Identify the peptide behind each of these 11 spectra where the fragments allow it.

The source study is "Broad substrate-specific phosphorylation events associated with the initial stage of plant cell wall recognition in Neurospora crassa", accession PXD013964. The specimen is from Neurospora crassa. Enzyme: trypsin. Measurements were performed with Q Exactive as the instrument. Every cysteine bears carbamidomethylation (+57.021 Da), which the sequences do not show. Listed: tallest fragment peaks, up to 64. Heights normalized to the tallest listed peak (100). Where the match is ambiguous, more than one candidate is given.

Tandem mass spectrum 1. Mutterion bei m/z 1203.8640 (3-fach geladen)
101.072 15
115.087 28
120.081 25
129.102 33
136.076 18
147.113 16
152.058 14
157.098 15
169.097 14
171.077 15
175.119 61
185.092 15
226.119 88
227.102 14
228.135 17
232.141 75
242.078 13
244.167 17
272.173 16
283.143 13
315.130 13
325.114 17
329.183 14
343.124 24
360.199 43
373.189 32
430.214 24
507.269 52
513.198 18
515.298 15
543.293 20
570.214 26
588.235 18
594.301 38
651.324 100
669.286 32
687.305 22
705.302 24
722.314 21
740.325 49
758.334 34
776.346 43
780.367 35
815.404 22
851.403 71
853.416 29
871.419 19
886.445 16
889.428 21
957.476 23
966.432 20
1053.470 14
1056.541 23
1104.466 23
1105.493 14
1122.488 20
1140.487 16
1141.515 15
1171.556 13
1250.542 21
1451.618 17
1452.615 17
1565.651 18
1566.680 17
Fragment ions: y1 = 175.119 | y2 = 232.141 | y3 = 360.199 | y4 = 507.269 | y5 = 594.301 | y6 = 651.324 | y7 = 780.367 | y8 = 851.403 | y9 = 966.432 | y10 = 1053.470 | y11 = 1140.487 | b8 = 705.302 | b9 = 776.346 | b10 = 889.428 | y11-H2O = 1122.488 | y13-H2O = 1250.542 | y14-H3PO4++ = 669.286 | y16-H3PO4 = 1451.618 | b3-H2O = 242.078 | b4-H2O = 343.124 | b7-H2O = 588.235 | b8-H2O = 687.305 | b9-H2O = 758.334 | b10-H2O = 871.419 | int GV-CO = 129.102 | int GV = 157.098 | int PQ = 226.119 | int GVA = 228.135 | int TGVA = 329.183 | int PQF = 373.189 | int PQFGL = 543.293 | imm. Q = 101.072 | imm. F = 120.081 | y16-H3PO4 isotope = 1452.615
Interpretation: DGSTSTGVAIPQFGLGSQAAVN[Deamidated]GGS[Phospho]GASSDAEGSFQGR as its M+1 isotope (prob. 35%); DGSTSTGVAIPQFGLGSQAAVNGGSGAS[Phospho]SDAEGSFQGR as its M+2 isotope (prob. 35%); DGSTSTGVAIPQFGLGSQ[Deamidated]AAVNGGS[Phospho]GASSDAEGSFQGR as its M+1 isotope (prob. 5%); DGSTSTGVAIPQ[Deamidated]FGLGSQAAVNGGS[Phospho]GASSDAEGSFQGR as its M+1 isotope (prob. 5%)

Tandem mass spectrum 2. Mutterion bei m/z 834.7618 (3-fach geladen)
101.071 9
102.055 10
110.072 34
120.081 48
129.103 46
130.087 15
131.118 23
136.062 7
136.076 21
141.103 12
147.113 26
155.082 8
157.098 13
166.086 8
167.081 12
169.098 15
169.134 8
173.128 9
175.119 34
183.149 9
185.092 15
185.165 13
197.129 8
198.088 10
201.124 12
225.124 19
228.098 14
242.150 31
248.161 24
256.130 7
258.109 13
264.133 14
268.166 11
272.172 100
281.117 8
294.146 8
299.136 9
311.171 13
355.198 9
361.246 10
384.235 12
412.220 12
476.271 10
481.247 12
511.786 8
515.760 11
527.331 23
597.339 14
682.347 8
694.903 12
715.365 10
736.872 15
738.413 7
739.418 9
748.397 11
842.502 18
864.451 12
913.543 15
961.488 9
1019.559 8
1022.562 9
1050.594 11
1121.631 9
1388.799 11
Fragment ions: y1 = 147.113 | y2 = 248.161 | y3 = 361.246 | y4 = 476.271 | y8 = 842.502 | y9 = 913.543 | y10 = 1050.594 | y11 = 1121.631 | y14 = 1388.799 | y14++ = 694.903 | y15++ = 738.413 | b2 = 242.150 | y1-H2O = 129.103 | y1-NH3 = 130.087 | y7-H2O++ = 384.235 | b2-NH3 = 225.124 | b3-H3PO4 = 311.171 | b4-H3PO4 = 412.220 | int SPA = 256.130 | int PAV = 268.166 | int SPAV = 355.198 | imm. Q = 101.071 | imm. H = 110.072
Interpretation: IQS[Phospho]TSSGATLSPAVAHAGPVIDITK as its M+1 isotope (prob. 35%); IQSTSS[Phospho]GATLSPAVAHAGPVIDITK as its M+1 isotope (prob. 20%); IQSTSSGAT[Phospho]LSPAVAHAGPVIDITK as its M+1 isotope (prob. 15%); IQSTS[Phospho]SGATLSPAVAHAGPVIDITK as its M+1 isotope (prob. 15%)

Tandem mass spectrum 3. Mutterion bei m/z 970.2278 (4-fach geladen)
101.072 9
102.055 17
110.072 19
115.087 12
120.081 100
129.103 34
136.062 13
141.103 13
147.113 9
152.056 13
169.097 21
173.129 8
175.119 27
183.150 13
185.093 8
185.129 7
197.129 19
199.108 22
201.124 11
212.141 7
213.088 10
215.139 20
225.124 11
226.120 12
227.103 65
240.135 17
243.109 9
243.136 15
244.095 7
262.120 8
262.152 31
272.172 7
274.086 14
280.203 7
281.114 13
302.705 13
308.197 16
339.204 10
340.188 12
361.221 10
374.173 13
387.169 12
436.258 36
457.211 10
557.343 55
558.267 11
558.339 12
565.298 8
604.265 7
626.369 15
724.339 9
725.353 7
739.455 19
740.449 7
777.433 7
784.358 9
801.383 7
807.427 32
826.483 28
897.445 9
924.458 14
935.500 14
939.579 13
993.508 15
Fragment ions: y1 = 175.119 | y2 = 262.152 | y3 = 361.221 | y5 = 557.343 | y6 = 724.339 | y8 = 924.458 | b2 = 243.136 | b7 = 807.427 | y6-H3PO4 = 626.369 | y7-H3PO4 = 739.455 | y8-H3PO4 = 826.483 | b2-H2O = 225.124 | a1 = 102.055 | a2 = 215.139 | int PPI = 308.197 | int PIQ = 339.204 | int LEP = 340.188 | int PEF = 374.173 | int PPIQ = 436.258 | int PEFTE = 604.265 | imm. Q = 101.072 | imm. F = 120.081
Interpretation: ELEPPIQPMITDPELAENFAPEFTELSLS[Phospho]PVVSR as its M+2 isotope (prob. 85%)

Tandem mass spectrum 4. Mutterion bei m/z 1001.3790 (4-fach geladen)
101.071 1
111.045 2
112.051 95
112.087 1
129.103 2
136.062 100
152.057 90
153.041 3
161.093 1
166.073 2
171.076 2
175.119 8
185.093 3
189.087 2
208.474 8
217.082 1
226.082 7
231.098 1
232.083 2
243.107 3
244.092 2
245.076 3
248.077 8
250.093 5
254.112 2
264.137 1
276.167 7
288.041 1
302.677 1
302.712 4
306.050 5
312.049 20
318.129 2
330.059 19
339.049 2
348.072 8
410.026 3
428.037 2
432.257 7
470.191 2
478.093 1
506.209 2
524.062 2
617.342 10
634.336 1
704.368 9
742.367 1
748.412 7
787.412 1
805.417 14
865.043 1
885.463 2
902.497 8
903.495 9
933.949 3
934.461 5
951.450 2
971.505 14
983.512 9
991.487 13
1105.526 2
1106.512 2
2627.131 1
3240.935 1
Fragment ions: y1 = 175.119 | y2 = 276.167 | y4 = 432.257 | y6 = 617.342 | y7 = 704.368 | y8 = 805.417 | y9 = 934.461 | y10 = 991.487 | y11 = 1105.526 | b2 = 189.087 | b5 = 506.209 | y8-H2O = 787.412 | b2-H2O = 171.076 | a2 = 161.093 | imm. Q = 101.071 | imm. R-NH3 = 112.087
Interpretation: TSTTDVDEDDDEDS[Phospho]DEENETTTENQNGETSGQGVTR as its M+2 isotope (prob. 25%); TSTTDVDEDDDEDS[Phospho]DEENETTTENQN[Deamidated]GETSGQGVTR as its M+1 isotope (prob. 15%); TSTTDVDEDDDEDSDEENET[Phospho]TTENQNGETSGQGVTR as its M+2 isotope (prob. 10%); TSTTDVDEDDDEDSDEENETT[Phospho]TENQNGETSGQGVTR as its M+2 isotope (prob. 10%)

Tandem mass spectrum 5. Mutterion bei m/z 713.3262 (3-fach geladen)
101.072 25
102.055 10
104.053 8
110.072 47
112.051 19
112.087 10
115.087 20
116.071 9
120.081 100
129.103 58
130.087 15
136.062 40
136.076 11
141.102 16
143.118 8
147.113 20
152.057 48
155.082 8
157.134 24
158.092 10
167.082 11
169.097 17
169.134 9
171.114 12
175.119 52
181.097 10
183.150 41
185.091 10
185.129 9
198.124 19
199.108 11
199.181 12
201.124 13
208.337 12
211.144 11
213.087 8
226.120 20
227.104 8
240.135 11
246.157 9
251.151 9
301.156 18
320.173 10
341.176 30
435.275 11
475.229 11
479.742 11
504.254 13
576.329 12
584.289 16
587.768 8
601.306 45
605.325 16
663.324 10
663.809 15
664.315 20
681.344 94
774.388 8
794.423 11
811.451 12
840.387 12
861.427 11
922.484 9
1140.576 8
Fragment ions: y1 = 175.119 | y3 = 435.275 | y6 = 774.388 | y7 = 861.427 | y8++ = 479.742 | y1-NH3 = 158.092 | y10-H3PO4 = 1140.576 | b2-H3PO4 = 198.124 | b5-H3PO4 = 576.329 | imm. Q = 101.072 | imm. H = 110.072 | imm. R-NH3 = 112.087 | imm. F = 120.081
Interpretation: KS[Phospho]HLQPQLS[Phospho]PSSHDFLR as its M+1 isotope (prob. 90%)

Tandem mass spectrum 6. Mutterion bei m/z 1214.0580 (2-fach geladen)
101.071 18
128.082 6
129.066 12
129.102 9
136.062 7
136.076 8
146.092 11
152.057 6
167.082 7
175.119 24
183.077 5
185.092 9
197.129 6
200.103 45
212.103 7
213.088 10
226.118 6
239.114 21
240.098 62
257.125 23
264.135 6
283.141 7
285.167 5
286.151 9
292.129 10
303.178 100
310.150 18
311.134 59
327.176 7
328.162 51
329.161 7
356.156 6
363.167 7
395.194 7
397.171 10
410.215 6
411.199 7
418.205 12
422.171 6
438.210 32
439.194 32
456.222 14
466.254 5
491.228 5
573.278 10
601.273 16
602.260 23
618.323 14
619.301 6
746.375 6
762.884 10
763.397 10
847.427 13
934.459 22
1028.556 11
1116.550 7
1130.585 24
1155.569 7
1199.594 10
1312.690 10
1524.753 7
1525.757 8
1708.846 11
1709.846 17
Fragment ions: y1 = 175.119 | y2 = 303.178 | y3 = 418.205 | y5 = 618.323 | y6 = 746.375 | y7 = 847.427 | y8 = 934.459 | y10 = 1130.585 | b2 = 257.125 | b3 = 328.162 | b4 = 456.222 | y2-H2O = 285.167 | y2-NH3 = 286.151 | y11-H3PO4 = 1199.594 | y12-H3PO4 = 1312.690 | y14-H3PO4++ = 762.884 | y16-H3PO4 = 1708.846 | b2-H2O = 239.114 | b2-NH3 = 240.098 | b3-H2O = 310.150 | b3-NH3 = 311.134 | b4-H2O = 438.210 | b4-NH3 = 439.194 | b5-H2O = 601.273 | b5-NH3 = 602.260 | a1 = 101.071 | int PS-H2O = 167.082 | int PS = 185.092 | int PV = 197.129 | int QA = 200.103 | int PD = 213.088 | int QY-CO = 264.135 | int QY = 292.129 | int AQY = 363.167 | int PSPD = 397.171 | int QAQY = 491.228 | imm. Y = 136.076 | y16-H3PO4 isotope = 1709.846
Interpretation: QQAQYPSPDIS[Phospho]PVSTQSIDQR as its M+2 isotope (prob. 99%)

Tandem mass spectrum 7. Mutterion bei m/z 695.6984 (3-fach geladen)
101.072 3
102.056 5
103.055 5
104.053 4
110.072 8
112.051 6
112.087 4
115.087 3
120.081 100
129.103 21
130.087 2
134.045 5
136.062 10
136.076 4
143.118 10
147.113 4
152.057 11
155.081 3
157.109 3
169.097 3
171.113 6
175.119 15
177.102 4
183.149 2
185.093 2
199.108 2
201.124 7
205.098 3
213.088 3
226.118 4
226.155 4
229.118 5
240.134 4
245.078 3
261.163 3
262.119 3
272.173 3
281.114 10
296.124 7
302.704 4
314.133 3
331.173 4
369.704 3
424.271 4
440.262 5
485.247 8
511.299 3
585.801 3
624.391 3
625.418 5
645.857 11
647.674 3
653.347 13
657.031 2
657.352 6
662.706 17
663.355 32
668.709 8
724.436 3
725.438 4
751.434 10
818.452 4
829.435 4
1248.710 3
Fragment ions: y1 = 175.119 | y4 = 440.262 | y5 = 511.299 | y13 = 1248.710 | y15++ = 751.434 | y1-H2O = 157.109 | b5-H3PO4 = 485.247 | b7-H3PO4++ = 369.704 | p-H3PO4+++ = 662.706 | imm. Q = 101.072 | imm. R-NH3 = 112.087
Interpretation: SATRS[Phospho]PRPGSLAQAIAPPAR as its M+1 isotope (prob. 60%); S[Phospho]ATRSPRPGSLAQAIAPPAR as its M+1 isotope (prob. 25%); SAT[Phospho]RSPRPGSLAQAIAPPAR as its M+1 isotope (prob. 5%)

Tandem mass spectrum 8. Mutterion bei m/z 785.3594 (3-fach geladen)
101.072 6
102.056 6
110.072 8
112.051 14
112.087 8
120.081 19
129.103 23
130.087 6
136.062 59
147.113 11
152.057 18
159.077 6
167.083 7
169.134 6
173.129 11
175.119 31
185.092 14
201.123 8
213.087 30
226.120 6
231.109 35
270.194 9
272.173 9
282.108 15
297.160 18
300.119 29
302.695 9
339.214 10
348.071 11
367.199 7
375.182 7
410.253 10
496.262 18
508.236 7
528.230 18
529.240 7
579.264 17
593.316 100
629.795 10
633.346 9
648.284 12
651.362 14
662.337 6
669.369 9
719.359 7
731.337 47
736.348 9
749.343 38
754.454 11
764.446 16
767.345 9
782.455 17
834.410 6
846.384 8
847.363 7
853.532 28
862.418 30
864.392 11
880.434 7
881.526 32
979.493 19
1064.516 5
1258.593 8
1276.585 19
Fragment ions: y1 = 175.119 | y4 = 496.262 | y5 = 593.316 | y5++ = 297.160 | b2 = 270.194 | b4 = 508.236 | b5 = 579.264 | b7 = 767.345 | b8 = 880.434 | b9 = 979.493 | y6-H3PO4 = 662.337 | y7-H3PO4++ = 375.182 | y8-H3PO4 = 864.392 | y10-H3PO4 = 1064.516 | y12-H3PO4 = 1276.585 | b3-H3PO4 = 339.214 | b4-H3PO4 = 410.253 | b6-H2O = 648.284 | b7-H3PO4 = 669.369 | b7-H2O = 749.343 | b8-H3PO4 = 782.455 | b8-H2O = 862.418 | b9-H3PO4 = 881.526 | int AS = 159.077 | int PS-H2O = 167.083 | int SL-CO = 173.129 | int PS = 185.092 | int SL = 201.123 | int PD = 213.087 | int PDS-H2O = 282.108 | int PDS = 300.119 | int PDSLD = 528.230 | imm. H = 110.072 | imm. R-NH3 = 112.087
Interpretation: RLS[Phospho]AASTIVPDSLDSS[Phospho]PPSHR as its M+1 isotope (prob. 95%)

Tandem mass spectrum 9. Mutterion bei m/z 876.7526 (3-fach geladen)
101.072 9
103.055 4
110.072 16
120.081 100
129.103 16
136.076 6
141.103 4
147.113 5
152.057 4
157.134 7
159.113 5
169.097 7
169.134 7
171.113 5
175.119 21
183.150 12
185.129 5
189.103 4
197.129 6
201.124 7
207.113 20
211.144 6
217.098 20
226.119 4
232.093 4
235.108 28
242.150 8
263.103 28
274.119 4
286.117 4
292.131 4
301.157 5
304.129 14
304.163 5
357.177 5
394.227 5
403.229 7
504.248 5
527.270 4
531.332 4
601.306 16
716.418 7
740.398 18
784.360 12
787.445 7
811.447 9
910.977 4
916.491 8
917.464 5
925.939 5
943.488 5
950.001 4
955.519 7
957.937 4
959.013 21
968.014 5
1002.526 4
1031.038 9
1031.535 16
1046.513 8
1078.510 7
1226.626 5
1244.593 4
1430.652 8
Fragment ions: y1 = 175.119 | y5 = 527.270 | y9 = 955.519 | y12 = 1226.626 | y14++ = 740.398 | y19++ = 968.014 | b2 = 235.108 | y18-NH3++ = 910.977 | y19-H2O++ = 959.013 | y20-H3PO4++ = 1002.526 | y21-H3PO4++ = 1031.038 | b2-H2O = 217.098 | b3-H2O = 304.129 | b15-H2O++ = 784.360 | a2 = 207.113 | int PA-CO = 141.103 | int LA-CO = 157.134 | int PA = 169.097 | int LA = 185.129 | int LS = 201.124 | int LAG = 242.150 | int SFG-H2O = 274.119 | int SFG = 292.131 | imm. H = 110.072 | imm. F = 120.081 | y21-H3PO4++ isotope = 1031.535
Interpretation: FSSFGS[Phospho]PGTLSPRPSSPAFLAGHSR as its M+1 isotope (prob. 50%); FSSFGSPGTLS[Phospho]PRPSSPAFLAGHSR as its M+1 isotope (prob. 30%); FSSFGSPGT[Phospho]LSPRPSSPAFLAGHSR as its M+1 isotope (prob. 5%)

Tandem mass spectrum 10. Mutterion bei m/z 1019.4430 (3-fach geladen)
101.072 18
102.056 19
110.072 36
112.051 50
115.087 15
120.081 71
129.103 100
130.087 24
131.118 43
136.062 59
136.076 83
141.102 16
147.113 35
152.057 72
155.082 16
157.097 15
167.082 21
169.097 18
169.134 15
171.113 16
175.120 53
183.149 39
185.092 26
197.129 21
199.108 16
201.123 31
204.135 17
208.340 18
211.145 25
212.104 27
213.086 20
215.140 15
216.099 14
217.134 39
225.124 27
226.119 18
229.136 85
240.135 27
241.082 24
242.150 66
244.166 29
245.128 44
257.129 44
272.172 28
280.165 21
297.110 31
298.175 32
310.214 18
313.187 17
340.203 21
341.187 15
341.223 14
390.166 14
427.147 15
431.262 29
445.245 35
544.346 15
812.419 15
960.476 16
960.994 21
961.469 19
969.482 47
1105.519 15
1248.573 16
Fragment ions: y1 = 147.113 | y4 = 431.262 | y5 = 544.346 | b2 = 242.150 | b3 = 313.187 | y1-H2O = 129.103 | y1-NH3 = 130.087 | y11-H3PO4 = 1248.573 | b2-NH3 = 225.124 | b10-H2O = 1105.519 | imm. Q = 101.072 | imm. E = 102.056 | imm. F = 120.081
Interpretation: IQADEKEPDPNADNTAFDDES[Phospho]ELGNLK as its M+1 isotope (prob. 55%)

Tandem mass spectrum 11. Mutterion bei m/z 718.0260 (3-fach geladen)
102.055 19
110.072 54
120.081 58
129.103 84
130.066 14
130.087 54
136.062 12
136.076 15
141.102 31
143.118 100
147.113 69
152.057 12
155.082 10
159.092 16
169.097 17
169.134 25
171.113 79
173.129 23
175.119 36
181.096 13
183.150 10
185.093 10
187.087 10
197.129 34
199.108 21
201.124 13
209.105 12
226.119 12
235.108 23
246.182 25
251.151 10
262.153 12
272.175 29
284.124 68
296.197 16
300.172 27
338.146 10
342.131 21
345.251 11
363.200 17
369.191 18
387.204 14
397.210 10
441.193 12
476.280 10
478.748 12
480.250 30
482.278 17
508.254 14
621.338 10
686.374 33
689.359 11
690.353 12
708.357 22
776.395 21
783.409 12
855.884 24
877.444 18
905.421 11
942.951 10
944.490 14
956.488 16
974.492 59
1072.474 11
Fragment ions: y1 = 175.119 | y2 = 262.153 | y3 = 363.200 | y4 = 476.280 | y10 = 1072.474 | b2 = 300.172 | b3 = 387.204 | b7 = 783.409 | y7-H3PO4 = 689.359 | y8-H3PO4 = 776.395 | y9-H3PO4 = 877.444 | y10-H3PO4 = 974.492 | b3-H2O = 369.191 | b4-H2O = 482.278 | a2 = 272.175 | int PAD = 284.124 | int PVV = 296.197 | int LPAD = 397.210 | int PADPV = 480.250 | imm. W = 159.092
Interpretation: LWSLPADPVVPTSGS[Phospho]SITSR as its M+2 isotope (prob. 50%); LWSLPADPVVPTSGSS[Phospho]ITSR as its M+2 isotope (prob. 40%); LWSLPADPVVPTS[Phospho]GSSITSR as its M+2 isotope (prob. 10%)